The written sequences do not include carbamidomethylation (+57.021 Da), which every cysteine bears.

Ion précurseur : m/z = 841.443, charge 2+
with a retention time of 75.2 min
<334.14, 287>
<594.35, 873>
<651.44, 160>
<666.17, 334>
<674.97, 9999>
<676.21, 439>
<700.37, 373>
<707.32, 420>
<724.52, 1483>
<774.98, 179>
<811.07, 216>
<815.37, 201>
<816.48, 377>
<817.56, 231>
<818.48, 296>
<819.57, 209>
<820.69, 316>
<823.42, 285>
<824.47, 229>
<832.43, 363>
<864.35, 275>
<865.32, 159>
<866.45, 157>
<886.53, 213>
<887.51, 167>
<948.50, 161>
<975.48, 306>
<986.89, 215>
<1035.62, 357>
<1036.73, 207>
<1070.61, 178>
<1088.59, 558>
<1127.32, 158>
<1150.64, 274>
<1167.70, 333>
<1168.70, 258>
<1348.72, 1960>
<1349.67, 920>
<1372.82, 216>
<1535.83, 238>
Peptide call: SFVPTDSQIIGQVYK, 99%
Modified residues: none; Theoretical neutral mass: 1680.8723 Da; Explained intensity: 76%; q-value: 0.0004; Protein match: Uncharacterized protein YjeI (yjeI, P0AF70); Residues: 100-114; Peptide ends: one end was not made by the enzyme; Residues whose order the peaks leave open: S1-F2, P4-T5, S7-I9, G11-V13
Marked peaks: 334.14 (b(3)), 594.35 (y(5)), 674.97 (y(12)++), 707.32 (y(6)), 724.52 (y(13)++), 832.43 (precursor-H2O++), 975.48 (b(9)), 1035.62 (y(9)), 1036.73 (y(9) isotope), 1070.61 (b(10)-H2O), 1088.59 (b(10)), 1150.64 (y(10)), 1348.72 (y(12)), 1349.67 (y(12) isotope), 1372.82 (b(13)), 1535.83 (b(14))

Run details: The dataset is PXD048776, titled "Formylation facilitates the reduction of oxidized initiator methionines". Material from Escherichia coli was analysed. The sample: method: C18 nanoLC, Orbitrap Fusion Lumos, positive mode, DDA CID. Enzymatic digestion was performed using trypsin. Note that fragmentation was by CID. Fragment tolerance: 0.5 m/z.